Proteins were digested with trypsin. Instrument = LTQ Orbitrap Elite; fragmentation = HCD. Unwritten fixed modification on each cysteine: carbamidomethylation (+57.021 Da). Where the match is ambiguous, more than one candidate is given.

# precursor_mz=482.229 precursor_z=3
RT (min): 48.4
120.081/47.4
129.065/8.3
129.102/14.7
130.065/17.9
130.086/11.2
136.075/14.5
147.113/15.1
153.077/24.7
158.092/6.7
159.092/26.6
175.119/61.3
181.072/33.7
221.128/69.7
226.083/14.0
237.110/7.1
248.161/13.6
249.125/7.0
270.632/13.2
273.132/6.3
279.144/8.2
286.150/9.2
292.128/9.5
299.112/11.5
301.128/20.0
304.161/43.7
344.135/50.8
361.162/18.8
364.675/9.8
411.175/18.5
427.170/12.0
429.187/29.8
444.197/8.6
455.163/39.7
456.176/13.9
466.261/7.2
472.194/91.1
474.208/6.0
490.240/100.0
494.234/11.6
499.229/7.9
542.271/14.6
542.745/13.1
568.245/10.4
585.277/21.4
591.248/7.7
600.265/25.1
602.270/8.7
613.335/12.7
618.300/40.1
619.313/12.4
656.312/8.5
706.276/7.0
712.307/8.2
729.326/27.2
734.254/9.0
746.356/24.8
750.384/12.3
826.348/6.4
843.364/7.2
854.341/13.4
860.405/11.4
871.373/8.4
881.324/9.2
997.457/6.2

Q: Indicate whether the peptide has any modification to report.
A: Yes, it bears carbamylation on the N-terminus.

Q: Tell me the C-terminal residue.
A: Arginine (R)

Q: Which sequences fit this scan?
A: {"[+43.0058]-HYQINQQWER": "90%"}

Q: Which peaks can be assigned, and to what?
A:
136.075	Imm-Y
153.077	a1
158.092	y1-NH3
159.092	Imm-W
175.119	y1
181.072	b1
237.110	y3-NH3^2
286.150	y2-H2O
292.128	internal-YQ
304.161	y2
344.135	b2
364.675	y5-H2O^2
444.197	a3
455.163	b3-NH3
472.194	b3
490.240	y3
542.271	y8-H2O^2
568.245	b4-NH3
585.277	b4
618.300	y4
729.326	y5-NH3
746.356	y5
860.405	y6

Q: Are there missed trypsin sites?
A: Missed cleavages: none.